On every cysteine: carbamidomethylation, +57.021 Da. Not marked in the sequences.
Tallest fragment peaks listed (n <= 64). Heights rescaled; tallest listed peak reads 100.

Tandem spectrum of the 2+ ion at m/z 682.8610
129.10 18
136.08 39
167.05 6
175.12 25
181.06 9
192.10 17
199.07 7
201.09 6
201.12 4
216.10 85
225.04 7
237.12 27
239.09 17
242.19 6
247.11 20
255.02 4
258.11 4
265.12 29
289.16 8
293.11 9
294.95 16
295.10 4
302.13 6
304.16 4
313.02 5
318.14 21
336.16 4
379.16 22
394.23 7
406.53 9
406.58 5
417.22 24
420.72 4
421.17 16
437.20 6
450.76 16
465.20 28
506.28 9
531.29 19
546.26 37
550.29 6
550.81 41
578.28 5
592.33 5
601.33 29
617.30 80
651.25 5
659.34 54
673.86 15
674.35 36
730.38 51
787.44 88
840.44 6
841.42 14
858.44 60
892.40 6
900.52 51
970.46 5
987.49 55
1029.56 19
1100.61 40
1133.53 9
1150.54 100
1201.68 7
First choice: YTAEIKQNLER, 0.99
Molecular formula: C59H97N17O20 | Calculated mass: 1363.7096 Da | Error: -1.6 ppm | Matched intensity: 48% | Protein match: Pre-mRNA-splicing factor SYF2 (SYF2, O95926) | Organism: Homo sapiens | Observed mass: 1363.707 Da | Order not fixed by the main ion series: N8-L9
Labelled peaks:
136.08 → imm. Y
175.12 → y1
201.09 → internal AE
237.12 → a2
242.19 → internal IK
247.11 → b2-H2O
265.12 → b2
302.13 → internal TAE
304.16 → y2
318.14 → b3-H2O
336.16 → b3
394.23 → y6++
437.20 → a4
450.76 → y7++
465.20 → b4
506.28 → y8-H2O++
531.29 → y4
550.29 → a5
550.81 → y9++
578.28 → b5
592.33 → y10-H2O++
601.33 → y10++
659.34 → y5
673.86 → p-H2O++
674.35 → p-NH3++
787.44 → y6
900.52 → y7
1029.56 → y8
1100.61 → y9
1201.68 → y10

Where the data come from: The sample derives from Homo sapiens. Protease used: trypsin. These are HCD spectra.